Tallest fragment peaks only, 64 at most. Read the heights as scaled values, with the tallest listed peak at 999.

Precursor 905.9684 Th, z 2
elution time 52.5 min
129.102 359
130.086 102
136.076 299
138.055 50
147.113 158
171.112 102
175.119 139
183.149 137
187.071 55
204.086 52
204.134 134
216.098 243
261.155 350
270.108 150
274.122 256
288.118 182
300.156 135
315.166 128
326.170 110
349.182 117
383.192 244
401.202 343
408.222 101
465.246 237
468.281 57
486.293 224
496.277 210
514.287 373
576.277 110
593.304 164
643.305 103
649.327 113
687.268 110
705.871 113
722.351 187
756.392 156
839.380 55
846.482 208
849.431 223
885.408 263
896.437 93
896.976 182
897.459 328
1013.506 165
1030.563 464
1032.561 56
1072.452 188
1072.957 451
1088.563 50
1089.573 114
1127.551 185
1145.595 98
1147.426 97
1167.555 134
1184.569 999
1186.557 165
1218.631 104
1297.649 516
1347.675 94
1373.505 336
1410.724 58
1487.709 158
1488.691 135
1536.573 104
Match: IGETLIGNKYEQGFGGK
Assignment confidence: confident
Lower-ranked matches: n/a
Chemical formula: C81H127N21O26
Calculated mass: 1809.9261 Da
Mass error: -2.1 ppm
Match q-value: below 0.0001
Protein match: Ribokinase (100115590, A0A7M7LIW0)
Fragment matches:
129.102 359 (y1-H2O+)
130.086 102 (y1-NH3+)
136.076 299 (imm(Y))
138.055 50 (?)
147.113 158 (y1+)
171.112 102 (b2+)
175.119 139 (?)
183.149 137 (?)
187.071 55 (internal-GE)
204.086 52 (?)
204.134 134 (y2+)
216.098 243 (?)
261.155 350 (y3+)
270.108 150 (internal-GET-H2O)
274.122 256 (?)
288.118 182 (internal-GET)
300.156 135 (b3+)
315.166 128 (?)
326.170 110 (?)
349.182 117 (?)
383.192 244 (b4-H2O+)
401.202 343 (b4+)
408.222 101 (y4+)
465.246 237 (y5+)
468.281 57 (?)
486.293 224 (a5+)
496.277 210 (b5-H2O+)
514.287 373 (b5+)
576.277 110 (y6-NH3+)
593.304 164 (y6+)
643.305 103 (?)
649.327 113 (y12++)
687.268 110 (?)
705.871 113 (y13++)
722.351 187 (y7+)
756.392 156 (y14++)
839.380 55 (?)
846.482 208 (?)
849.431 223 (y16++)
885.408 263 (y8+)
896.437 93 (?)
896.976 182 (prec-H2O++)
897.459 328 (prec-NH3++)
1013.506 165 (y9+)
1030.563 464 (?)
1032.561 56 (?)
1072.452 188 (?)
1072.957 451 (?)
1088.563 50 (?)
1089.573 114 (?)
1127.551 185 (y10+)
1145.595 98 (?)
1147.426 97 (?)
1167.555 134 (y11-NH3+)
1184.569 999 (y11+)
1186.557 165 (?)
1218.631 104 (b11+)
1297.649 516 (y12+)
1347.675 94 (?)
1373.505 336 (?)
1410.724 58 (y13+)
1487.709 158 (?)
1488.691 135 (?)
1536.573 104 (?)

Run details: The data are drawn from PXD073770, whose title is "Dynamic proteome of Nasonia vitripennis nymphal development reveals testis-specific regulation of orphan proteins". Species sampled: Nasonia vitripennis. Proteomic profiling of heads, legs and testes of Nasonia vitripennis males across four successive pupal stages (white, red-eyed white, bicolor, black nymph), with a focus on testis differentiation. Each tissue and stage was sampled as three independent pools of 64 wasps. enzyme=trypsin. MS/MS acquired on Q Exactive HF.